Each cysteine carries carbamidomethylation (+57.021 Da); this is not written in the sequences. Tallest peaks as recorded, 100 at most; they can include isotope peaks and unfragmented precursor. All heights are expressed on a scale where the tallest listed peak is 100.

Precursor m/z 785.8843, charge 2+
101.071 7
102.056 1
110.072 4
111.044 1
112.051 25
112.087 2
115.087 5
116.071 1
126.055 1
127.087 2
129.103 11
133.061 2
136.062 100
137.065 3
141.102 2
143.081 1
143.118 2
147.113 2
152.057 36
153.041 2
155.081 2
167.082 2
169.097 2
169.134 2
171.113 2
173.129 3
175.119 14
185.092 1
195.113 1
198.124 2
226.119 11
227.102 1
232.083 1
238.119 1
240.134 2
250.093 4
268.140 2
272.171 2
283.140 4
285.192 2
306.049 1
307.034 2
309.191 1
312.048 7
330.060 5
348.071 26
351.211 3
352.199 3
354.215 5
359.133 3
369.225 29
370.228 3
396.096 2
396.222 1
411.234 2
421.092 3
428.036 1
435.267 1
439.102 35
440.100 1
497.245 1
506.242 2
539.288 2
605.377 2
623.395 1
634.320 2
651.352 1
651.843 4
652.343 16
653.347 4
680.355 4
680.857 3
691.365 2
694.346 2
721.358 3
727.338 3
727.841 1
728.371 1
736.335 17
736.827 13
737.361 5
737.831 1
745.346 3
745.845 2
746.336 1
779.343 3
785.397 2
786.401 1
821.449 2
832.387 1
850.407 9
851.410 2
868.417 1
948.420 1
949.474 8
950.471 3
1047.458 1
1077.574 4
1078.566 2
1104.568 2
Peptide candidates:
  IGPQKVES(+79.97)PGEPPR	99%
Formula: C65H108N19O24P | Theoretical neutral mass: 1569.7552 Da | Intensity explained: 28% | Backbone bonds with an ion: 7 of 13 | Neutral mass: 1569.754 Da | Order taken from the database: I1-G2, P3-Q4, V6-S8, P9-E11
Fragment annotation: y3 = 369.225, y6 = 652.343, y1 = 175.119, y8-H3PO4 = 850.407, y9-H3PO4 = 949.474, immonium Q = 101.071, PQK internal = 354.215, y13-H3PO4 2+ = 680.355, y10-H3PO4 = 1077.574, y12-H3PO4 2+ = 651.843, y6 isotope = 653.347, GPQ internal = 283.140, y3-NH3 = 352.199, y3 isotope = 370.228, y7-H3PO4 = 721.358, y9-H3PO4 isotope = 950.471, y3-H2O = 351.211, y13-H3PO4 2+ isotope = 680.857, y8-H3PO4 isotope = 851.410, y2 = 272.171, y10-H3PO4 isotope = 1078.566, b6-H2O = 605.377, b11-H3PO4 = 1104.568, b8-H3PO4 = 821.449, b8-H3PO4 2+ = 411.234, b2 = 171.113, a2 = 143.118, immonium R-NH3 = 112.087, y10-H3PO4 2+ = 539.288, b4 = 396.222, immonium E = 102.056, y9 = 1047.458

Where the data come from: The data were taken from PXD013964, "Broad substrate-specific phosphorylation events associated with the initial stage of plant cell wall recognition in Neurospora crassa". Sample organism: Neurospora crassa. The sample: strain: FGSC 2489; genotype: wild type; medium: Vogel's salts, pre-grown on 2% sucrose; treatment: no carbon; time: 1 hour; extract: IMAC phosphopeptide enrichment. The instrument in this experiment was Q Exactive.